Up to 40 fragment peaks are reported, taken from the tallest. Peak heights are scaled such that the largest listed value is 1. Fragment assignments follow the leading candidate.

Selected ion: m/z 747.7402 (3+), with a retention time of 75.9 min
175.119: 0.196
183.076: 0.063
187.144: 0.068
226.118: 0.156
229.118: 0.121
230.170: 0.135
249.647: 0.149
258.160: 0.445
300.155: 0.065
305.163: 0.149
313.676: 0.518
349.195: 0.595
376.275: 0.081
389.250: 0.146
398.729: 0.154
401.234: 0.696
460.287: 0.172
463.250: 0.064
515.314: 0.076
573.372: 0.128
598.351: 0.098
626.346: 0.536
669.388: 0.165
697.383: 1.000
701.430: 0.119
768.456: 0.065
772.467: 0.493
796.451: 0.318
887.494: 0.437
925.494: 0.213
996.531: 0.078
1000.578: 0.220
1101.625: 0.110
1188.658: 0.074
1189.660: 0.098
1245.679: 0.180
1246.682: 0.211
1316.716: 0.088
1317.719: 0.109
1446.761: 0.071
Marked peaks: y(1) +R 175.119; y(3) +TL 389.250; y(4) +A 460.287; y(5) +I 573.372; y(6) +Q 701.430; y(7) +A 772.467; y(8) +D 887.494; y(9) +L 1000.578; y(10) +T 1101.625; y(11) +S 1188.658; y(12) +G 1245.679; y(13) +A 1316.716; b(2) +[+229.1629]-GN 401.234; b(4) +PQ 626.346; b(5) +A 697.383; b(6) +V 796.451; b(7) +E 925.494; b(8) +A 996.531; a(4) 598.351; a(5) 669.388; a(6) 768.456; internal PQ 226.118; internal VE 229.118; internal AVE 300.155; cleaved tag 230.170; y(11) isotope 1189.660; y(12) isotope 1246.682; y(13) isotope 1317.719
Plausible peptides:
#1 [+229.1629]-GNPQAVEAGSTLDAQIATLR [0.99]
PTMs: a TMT 6/10/11-plex tag on the N-terminus | Elemental formula: C92[13C]4H162N27[15N]O33 | Theoretical neutral mass: 2240.1964 Da | Intensity explained: 73% | Order not shown by the fragments: G1-N2, P3-Q4, T18-L19

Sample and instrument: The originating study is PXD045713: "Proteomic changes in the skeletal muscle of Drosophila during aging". Sample: Drosophila melanogaster. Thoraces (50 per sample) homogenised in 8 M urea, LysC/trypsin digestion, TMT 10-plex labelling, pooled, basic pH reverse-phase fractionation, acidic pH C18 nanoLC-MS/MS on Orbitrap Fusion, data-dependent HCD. Sample conditions: run type: fraction series; strain: w1118; material: thorax (skeletal muscle), male; mixed conditions: age 1 week and 8 weeks; fraction: 10. Peptides were generated by digestion with trypsin. The fragmentation method was HCD, and the measurements were made on Orbitrap Fusion.